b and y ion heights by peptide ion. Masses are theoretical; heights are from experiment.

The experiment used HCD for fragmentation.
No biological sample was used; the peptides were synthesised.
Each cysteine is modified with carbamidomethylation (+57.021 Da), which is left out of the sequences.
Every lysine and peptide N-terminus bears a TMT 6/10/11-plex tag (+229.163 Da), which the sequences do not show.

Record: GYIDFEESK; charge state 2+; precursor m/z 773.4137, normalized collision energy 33
287.192/34 <b1>
376.276/32 <y1>
450.255/64 <b2>
463.308/58 <y2>
563.339/29 <b3>
592.350/30 <y3>
678.366/100 <b4>
721.393/16 <y4>
825.434/11 <b5>
868.461/49 <y5>
954.477/16 <b6>
983.488/21 <y6>
1083.520/14 <b7>
1096.572/10 <y7>
1170.552/5 <b8>
1259.636/4 <y8>

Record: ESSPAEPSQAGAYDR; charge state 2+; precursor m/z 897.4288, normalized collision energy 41
175.119/78 <y1>
290.146/4 <y2>
359.213/58 <b1>
446.245/42 <b2>
453.209/6 <y3>
524.246/5 <y4>
533.277/51 <b3>
581.268/12 <y5>
630.330/3 <b4>
652.305/11 <y6>
701.367/35 <b5>
780.363/7 <y7>
830.409/81 <b6>
867.396/6 <y8>
927.462/1 <b7>
964.448/100 <y9>
1014.494/9 <b8>
1093.491/7 <y10>
1142.553/7 <b9>
1164.528/7 <y11>
1213.590/3 <b10>
1261.581/43 <y12>
1270.611/2 <b11>
1341.648/3 <b12>
1348.613/13 <y13>
1435.645/23 <y14>
1619.739/6 <b14>

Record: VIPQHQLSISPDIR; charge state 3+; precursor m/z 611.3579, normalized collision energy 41
175.119/43 <y1>
288.203/80 <y2>
329.239/46 <b1>
402.750/17 <b5^2>
442.323/100 <b2>
466.779/21 <b6^2>
500.283/9 <y4>
523.321/2 <b7^2>
539.375/5 <b3>
566.837/2 <b8^2>
583.320/2 <y10^2>
587.315/13 <y5>
667.434/77 <b4>
700.399/9 <y6>
715.422/2 <b11^2>
787.431/30 <y7>
804.493/8 <b5>
829.477/3 <b13^2>
900.515/28 <y8>
1028.573/9 <y9>
1165.632/2 <y10>

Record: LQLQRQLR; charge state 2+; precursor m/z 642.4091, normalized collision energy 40
175.119/100 <y1>
288.203/8 <y2>
343.254/34 <b1>
407.256/2 <y6^2>
416.262/12 <y3>
434.782/22 <b5^2>
471.313/44 <b2>
498.811/11 <b6^2>
584.397/29 <b3>
700.421/3 <y5>
712.456/26 <b4>
813.505/5 <y6>
868.557/10 <b5>
941.564/7 <y7>
996.615/6 <b6>

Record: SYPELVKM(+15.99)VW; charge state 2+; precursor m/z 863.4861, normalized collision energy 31
317.202/61 <b1>
480.266/100 <b2>
638.389/65 <b7^2>
705.389/5 <y9^2>
706.361/28 <b4>
711.907/55 <b8^2>
761.441/57 <b9^2>
808.459/21 <y4>
819.445/38 <b5>
907.527/7 <y5>
918.513/45 <b6>
1020.611/9 <y6>
1149.654/6 <y7>
1246.707/56 <y8>
1409.770/12 <y9>

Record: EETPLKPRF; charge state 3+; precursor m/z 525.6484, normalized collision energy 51
166.086/2 <y1>
322.187/2 <y2>
359.213/61 <b1>
419.240/26 <y3>
488.255/100 <b2>
493.821/4 <y6^2>
578.853/5 <b6^2>
589.303/77 <b3>
686.356/4 <b4>
776.498/3 <y4>
799.440/11 <b5>
889.582/3 <y5>
986.635/10 <y6>

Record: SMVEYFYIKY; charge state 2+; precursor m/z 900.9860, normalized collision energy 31
317.202/56 <b1>
448.243/66 <b2>
539.339/86 <y2>
547.311/61 <b3>
652.423/40 <y3>
676.354/85 <b4>
677.368/26 <y8^2>
810.449/100 <b9^2>
815.486/36 <y4>
839.417/53 <b5>
962.555/35 <y5>
986.485/49 <b6>
1125.618/31 <y6>
1149.549/42 <b7>
1254.661/25 <y7>
1262.633/22 <b8>
1353.729/13 <y8>

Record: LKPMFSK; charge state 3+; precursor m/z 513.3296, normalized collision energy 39
343.254/49 <b1>
350.760/100 <b2^2>
376.276/21 <y1>
399.286/5 <b3^2>
419.738/4 <y5^2>
463.308/35 <y2>
464.806/24 <b4^2>
538.341/15 <b5^2>
581.857/6 <b6^2>
598.367/40 <y6^2>
610.376/26 <y3>
700.512/9 <b2>
741.417/10 <y4>
838.469/66 <y5>
928.605/2 <b4>
1075.674/1 <b5>

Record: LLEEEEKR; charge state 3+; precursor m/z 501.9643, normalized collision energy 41
175.119/100 <y1>
266.692/27 <y2^2>
331.213/15 <y3^2>
343.254/39 <b1>
395.735/15 <y4^2>
456.338/27 <b2>
460.256/12 <y5^2>
581.319/16 <y7^2>
585.381/28 <b3>
665.387/20 <b7^2>
714.424/21 <b4>
843.466/13 <b5>
919.505/4 <y5>
972.509/10 <b6>
1048.547/6 <y6>
1161.631/5 <y7>

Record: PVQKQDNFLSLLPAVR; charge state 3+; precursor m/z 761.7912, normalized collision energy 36
175.119/41 <y1>
274.187/2 <y2>
345.224/1 <y3>
426.291/12 <b2>
442.277/29 <y4>
456.308/10 <b4^2>
520.337/12 <b5^2>
554.350/9 <b3>
555.361/10 <y5>
577.850/100 <b6^2>
634.872/32 <b7^2>
668.445/8 <y6>
708.406/39 <b8^2>
755.477/40 <y7>
764.948/30 <b9^2>
808.464/46 <b10^2>
865.006/41 <b11^2>
865.512/24 <y13^2>
868.561/21 <y8>
921.548/39 <b12^2>
929.541/17 <y14^2>
970.074/1 <b13^2>
979.075/9 <y15^2>
1005.593/5 <b14^2>
1015.630/12 <y9>
1055.127/23 <b15^2>
1129.673/59 <y10>
1244.700/13 <y11>
1372.758/11 <y12>

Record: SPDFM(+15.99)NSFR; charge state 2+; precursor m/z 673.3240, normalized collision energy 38
175.119/56 <y1>
317.202/100 <b1>
322.187/13 <y2>
409.219/8 <y3>
414.255/1 <b2>
515.227/1 <y8^2>
523.262/15 <y4>
529.282/99 <b3>
676.350/33 <b4>
817.366/7 <y6>
823.386/5 <b5>
937.429/2 <b6>
1024.461/1 <b7>
1029.446/4 <y8>

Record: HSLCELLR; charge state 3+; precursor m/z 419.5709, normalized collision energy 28
175.119/16 <y1>
184.118/8 <b1^2>
201.147/1 <y3^2>
227.634/24 <b2^2>
284.176/8 <b3^2>
288.203/17 <y2>
345.684/13 <y5^2>
364.192/11 <b4^2>
367.229/32 <b1>
401.287/33 <y3>
402.226/2 <y6^2>
428.713/12 <b5^2>
454.261/65 <b2>
485.255/3 <b6^2>
530.330/51 <y4>
567.345/25 <b3>
690.360/100 <y5>
727.376/2 <b4>
803.444/5 <y6>
856.418/3 <b5>
890.476/2 <y7>

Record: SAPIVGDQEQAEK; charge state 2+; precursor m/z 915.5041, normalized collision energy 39
317.202/100 <b1>
376.276/95 <y1>
388.239/88 <b2>
485.292/26 <b3>
505.318/39 <y2>
576.355/30 <y3>
598.376/50 <b4>
697.445/27 <b5>
869.493/15 <b7>
961.515/27 <y6>
1076.542/13 <y7>
1133.564/26 <y8>
1232.632/20 <y9>
1254.653/13 <b10>
1442.769/16 <y11>